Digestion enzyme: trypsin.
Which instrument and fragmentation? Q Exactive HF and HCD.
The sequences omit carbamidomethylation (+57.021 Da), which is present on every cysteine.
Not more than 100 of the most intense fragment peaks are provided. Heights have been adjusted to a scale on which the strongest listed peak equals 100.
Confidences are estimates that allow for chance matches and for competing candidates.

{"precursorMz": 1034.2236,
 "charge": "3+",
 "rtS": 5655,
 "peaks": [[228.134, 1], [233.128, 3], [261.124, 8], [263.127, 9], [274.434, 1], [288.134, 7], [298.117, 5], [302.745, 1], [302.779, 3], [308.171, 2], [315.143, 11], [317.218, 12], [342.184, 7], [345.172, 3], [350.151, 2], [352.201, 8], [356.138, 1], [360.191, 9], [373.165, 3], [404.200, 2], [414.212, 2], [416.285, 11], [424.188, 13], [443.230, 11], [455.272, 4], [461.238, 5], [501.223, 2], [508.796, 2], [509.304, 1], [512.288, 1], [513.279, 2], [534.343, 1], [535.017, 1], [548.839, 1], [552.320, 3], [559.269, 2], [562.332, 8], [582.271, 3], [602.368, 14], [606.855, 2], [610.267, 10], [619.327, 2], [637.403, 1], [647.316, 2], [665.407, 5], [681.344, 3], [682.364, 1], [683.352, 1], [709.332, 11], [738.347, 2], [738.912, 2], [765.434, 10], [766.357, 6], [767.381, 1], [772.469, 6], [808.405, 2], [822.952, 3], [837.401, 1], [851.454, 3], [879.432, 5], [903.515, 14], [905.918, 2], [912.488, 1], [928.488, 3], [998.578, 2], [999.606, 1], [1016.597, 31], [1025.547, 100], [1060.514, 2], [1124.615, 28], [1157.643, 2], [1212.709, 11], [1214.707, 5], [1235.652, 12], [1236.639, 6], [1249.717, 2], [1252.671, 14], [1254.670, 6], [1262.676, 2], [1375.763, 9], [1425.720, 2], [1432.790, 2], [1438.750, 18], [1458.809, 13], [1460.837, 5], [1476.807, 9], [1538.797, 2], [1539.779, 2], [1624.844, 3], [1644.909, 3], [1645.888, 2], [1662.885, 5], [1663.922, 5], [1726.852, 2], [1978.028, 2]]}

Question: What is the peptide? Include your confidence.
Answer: LTHPLPIMLPVYTWWQVPYYWVGIK
Confidence in the match: firm, 99%
Could also be: nothing close

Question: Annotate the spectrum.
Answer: 1025.547 is y_8; 1016.597 is b_9; 1124.615 is y_9; 1438.750 is y_11; 1252.671 is y_10; 903.515 is b_8; 602.368 is y_5; 1458.809 is b_13-H2O; 424.188 is internal PYY; 1235.652 is y_10-NH3; 317.218 is y_3; 416.285 is y_4; 1212.709 is b_11; 315.143 is internal WQ; 709.332 is internal PYYWV; 765.434 is y_6; 610.267 is internal PYYW; 1375.763 is b_12; 360.191 is internal PVY; 1476.807 is b_13; 352.201 is b_3; 562.332 is b_5; 261.124 is internal PY; 342.184 is internal PIM; 288.134 is internal TW; 766.357 is internal PYYWVG; 772.469 is b_7; 665.407 is internal PLPIML; 1662.885 is b_14; 461.238 is internal PVYT; 233.128 is internal PY-CO; 552.320 is internal PLPIM; 373.165 is internal WW; 345.172 is internal WW-CO; 1644.909 is b_14-H2O; 1624.844 is y_12; 928.488 is y_7; 822.952 is b_14-H2O(2+); 738.912 is b_13(2+); 998.578 is b_9-H2O; 606.855 is b_11(2+); 508.796 is b_9(2+); 513.279 is y_8(2+); 501.223 is internal WWQ; 647.316 is internal PVYTW; 350.151 is internal YW; 414.212 is internal WQV; 228.134 is internal QV; 534.343 is a_5

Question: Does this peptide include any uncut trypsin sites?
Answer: Count: 0.

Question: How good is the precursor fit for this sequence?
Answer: The mass error is +1.3 ppm, as the calculated m/z is 1034.2222.